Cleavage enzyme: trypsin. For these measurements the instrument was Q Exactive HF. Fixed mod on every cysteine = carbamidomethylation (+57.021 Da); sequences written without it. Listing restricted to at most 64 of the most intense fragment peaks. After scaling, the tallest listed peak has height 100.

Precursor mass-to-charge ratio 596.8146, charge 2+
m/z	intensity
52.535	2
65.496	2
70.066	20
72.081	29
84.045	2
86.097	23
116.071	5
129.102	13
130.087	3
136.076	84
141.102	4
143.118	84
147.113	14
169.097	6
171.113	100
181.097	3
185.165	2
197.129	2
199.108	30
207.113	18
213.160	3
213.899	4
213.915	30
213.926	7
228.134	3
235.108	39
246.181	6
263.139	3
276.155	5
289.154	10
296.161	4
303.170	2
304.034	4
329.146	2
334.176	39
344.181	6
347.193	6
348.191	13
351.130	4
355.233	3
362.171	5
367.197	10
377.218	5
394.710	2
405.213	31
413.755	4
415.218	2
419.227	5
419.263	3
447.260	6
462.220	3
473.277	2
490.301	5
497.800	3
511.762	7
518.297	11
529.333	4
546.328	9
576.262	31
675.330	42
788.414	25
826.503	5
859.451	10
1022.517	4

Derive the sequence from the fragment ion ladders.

The precursor is at m/z 596.8146, its charge is 2+, and its neutral mass is 1191.615 Da.

y ladder (C-terminus first), start = water + proton (19.018):
y1 147.113: +128.095 = K
y2 276.155: +129.042 = E
y3 347.193: +71.038 = A
y4 462.220: +115.027 = D
y5 576.262: +114.042 = N
y6 675.330: +99.068 = V
y7 788.414: +113.084 = L/I
y8 859.451: +71.037 = A
y9 1022.517: +163.066 = Y
MH+ exceeds the last y ion by 170.10, corresponding to a gap that fits A + V, or G + L/I (order open)

With a proton (1.007) as the starting point, the b ladder from the N-terminus reads:
b2 171.113: +170.106 = a gap that fits A + V, or G + L/I (order open)
b3 334.176: +163.063 = Y
b4 405.213: +71.037 = A
b5 518.297: +113.084 = L/I

Partial sequence: <170.106>YALVNDAEK. Each L may be isoleucine.

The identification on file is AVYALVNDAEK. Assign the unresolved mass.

Gap 170.106 -> AV (170.106)
Calculated mass 1191.614 Da; observed 1191.615 Da.

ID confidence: 99%
Peaks accounted for: 72.081 immonium V; 84.045 immonium E-H2O; 86.097 immonium L/I; 129.102 y(1)-H2O; 130.087 y(1)-NH3; 136.076 immonium Y; 143.118 a(2); 147.113 y(1); 171.113 b(2); 185.165 internal-LV-CO; 207.113 internal-YA-CO; 213.160 internal-LV; 235.108 internal-YA; 263.139 internal-VY; 276.155 y(2); 329.146 internal-VND; 334.176 b(3); 347.193 y(3); 348.191 internal-YAL; 377.218 a(4); 394.710 y(7)++; 405.213 b(4); 447.260 internal-VYAL; 462.220 y(4); 490.301 a(5); 511.762 y(9)++; 518.297 b(5); 576.262 y(5); 675.330 y(6); 788.414 y(7); 859.451 y(8); 1022.517 y(9)